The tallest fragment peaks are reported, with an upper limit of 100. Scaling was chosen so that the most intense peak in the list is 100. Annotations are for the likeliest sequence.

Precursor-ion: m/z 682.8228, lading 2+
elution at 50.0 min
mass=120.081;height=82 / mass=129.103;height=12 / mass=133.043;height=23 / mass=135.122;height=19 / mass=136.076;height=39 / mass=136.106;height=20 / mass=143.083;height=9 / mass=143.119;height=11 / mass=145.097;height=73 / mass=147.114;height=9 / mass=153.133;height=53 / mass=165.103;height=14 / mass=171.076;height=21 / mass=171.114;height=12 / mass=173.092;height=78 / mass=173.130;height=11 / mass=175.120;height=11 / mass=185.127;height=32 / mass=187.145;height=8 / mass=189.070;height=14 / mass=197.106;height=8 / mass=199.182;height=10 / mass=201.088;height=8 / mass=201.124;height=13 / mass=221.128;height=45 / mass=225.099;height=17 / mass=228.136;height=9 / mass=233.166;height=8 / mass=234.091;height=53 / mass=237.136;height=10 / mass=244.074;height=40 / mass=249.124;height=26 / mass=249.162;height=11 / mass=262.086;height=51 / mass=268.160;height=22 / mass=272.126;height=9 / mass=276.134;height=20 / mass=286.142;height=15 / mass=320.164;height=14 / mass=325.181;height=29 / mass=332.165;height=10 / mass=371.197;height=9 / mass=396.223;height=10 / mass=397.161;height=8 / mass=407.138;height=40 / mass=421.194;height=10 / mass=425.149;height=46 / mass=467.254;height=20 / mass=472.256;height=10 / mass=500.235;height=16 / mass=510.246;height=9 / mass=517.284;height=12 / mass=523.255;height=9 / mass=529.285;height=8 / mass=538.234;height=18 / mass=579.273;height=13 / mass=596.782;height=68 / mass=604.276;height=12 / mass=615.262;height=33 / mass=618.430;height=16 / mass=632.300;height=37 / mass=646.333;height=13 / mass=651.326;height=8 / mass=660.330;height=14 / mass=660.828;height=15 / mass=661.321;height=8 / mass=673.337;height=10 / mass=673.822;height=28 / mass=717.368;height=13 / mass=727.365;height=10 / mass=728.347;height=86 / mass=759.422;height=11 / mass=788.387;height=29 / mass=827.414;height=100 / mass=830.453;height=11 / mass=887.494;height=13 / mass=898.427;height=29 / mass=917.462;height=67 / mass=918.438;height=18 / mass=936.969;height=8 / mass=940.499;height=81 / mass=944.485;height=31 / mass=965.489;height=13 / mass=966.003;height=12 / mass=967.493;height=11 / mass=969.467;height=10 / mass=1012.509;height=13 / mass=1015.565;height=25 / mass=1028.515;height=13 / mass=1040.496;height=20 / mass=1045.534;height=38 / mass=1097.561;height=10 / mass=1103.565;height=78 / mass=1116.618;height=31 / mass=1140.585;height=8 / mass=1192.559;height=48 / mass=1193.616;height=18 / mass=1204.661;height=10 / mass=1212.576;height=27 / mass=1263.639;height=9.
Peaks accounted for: y1 = 185.127; y4 = 500.235; y5 = 615.262; y6 = 728.347; y7 = 827.414; y8 = 940.499; y9 = 1103.565; b2 = 262.086; b3 = 425.149; b4 = 538.234; b2-18 = 244.074; b3-18 = 407.138; a1 = 133.043; a2 = 234.091; a4 = 510.246; precursor-18^2 = 673.822; immonium Y = 136.076
Candidates:
1) C(cam)TYLVLDEADR(+10): 99%
Modified residues: carbamidomethylation on C1 and a heavy SILAC label on R11
Formula: C51[13C]6H91N11[15N]4O21S
Monoisotopic mass: 1363.6317 Da
Precursor mass error: -0.5 ppm
Matched intensity: 32%
Protein: Probable ATP-dependent RNA helicase DDX17 (DDX17, Q92841)
Location: 319-329
Protein's organism: Homo sapiens
Stretches of unproven order: C1-T2, E8-D10

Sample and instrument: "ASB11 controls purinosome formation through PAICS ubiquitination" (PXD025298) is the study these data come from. The biological source of the sample is Homo sapiens. Sample conditions: material: kidney cells; treatment: proteasome inhibitor MG132; dose: 1 mM; time: 16 hours; medium: SILAC DMEM with 10% dialyzed fetal bovine serum; extract: K-ε-GG ubiquitin remnant peptide enrichment; method: SILAC (heavy Arg10/Lys6 vs light), Orbitrap Elite; silac mix: ASB11 overexpression (heavy) vs empty vector (light). The protein sample was treated with trypsin for digestion. Ion dissociation was performed by HCD.